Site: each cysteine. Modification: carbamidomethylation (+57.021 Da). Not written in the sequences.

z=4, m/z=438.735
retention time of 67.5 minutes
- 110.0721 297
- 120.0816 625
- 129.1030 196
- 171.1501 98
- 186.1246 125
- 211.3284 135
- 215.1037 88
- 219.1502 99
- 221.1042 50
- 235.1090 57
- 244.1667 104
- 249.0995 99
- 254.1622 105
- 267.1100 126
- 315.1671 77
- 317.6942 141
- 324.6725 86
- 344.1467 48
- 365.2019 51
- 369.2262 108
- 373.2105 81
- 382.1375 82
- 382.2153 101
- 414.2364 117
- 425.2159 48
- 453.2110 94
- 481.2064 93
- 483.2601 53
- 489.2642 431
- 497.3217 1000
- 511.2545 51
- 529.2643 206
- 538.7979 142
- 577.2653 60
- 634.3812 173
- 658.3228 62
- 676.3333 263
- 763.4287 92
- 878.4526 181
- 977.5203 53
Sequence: GKEVDFVVDEHPRPK
Confidence: confident
Alternatives: nothing close
Calculated monoisotopic mass: 1750.9002 Da | Share of listed intensity explained: 85% | Bonds covered: 11 of 14 | From protein: HL08109p (Acaa, Q9VL70) | Position in protein: 214-228 | Protein's organism: Drosophila melanogaster | Neutral mass: 1750.911 Da
Matched peaks:
244.1667 y2
497.3217 y4
634.3812 y5
317.6942 y5²⁺
763.4287 y6
382.2153 y6²⁺
878.4526 y7
977.5203 y8
489.2642 y8²⁺
538.7979 y9²⁺
186.1246 b2
315.1671 b3
414.2364 b4
529.2643 b5
676.3333 b6
129.1030 y1-H2O
373.2105 y6-H2O²⁺
511.2545 b5-H2O
658.3228 b6-H2O
215.1037 internal-VD
249.0995 internal-EH-H2O
254.1622 internal-PR
267.1100 internal-EH
344.1467 internal-EVD
382.1375 internal-DEH
481.2064 internal-VDEH
110.0721 imm. H
120.0816 imm. F

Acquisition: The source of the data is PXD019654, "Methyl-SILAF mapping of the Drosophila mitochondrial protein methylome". The sample material stems from Drosophila melanogaster. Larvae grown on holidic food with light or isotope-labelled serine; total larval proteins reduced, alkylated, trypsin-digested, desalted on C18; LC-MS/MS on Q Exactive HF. The digest was prepared with trypsin. The technique used to fragment the peptides was HCD.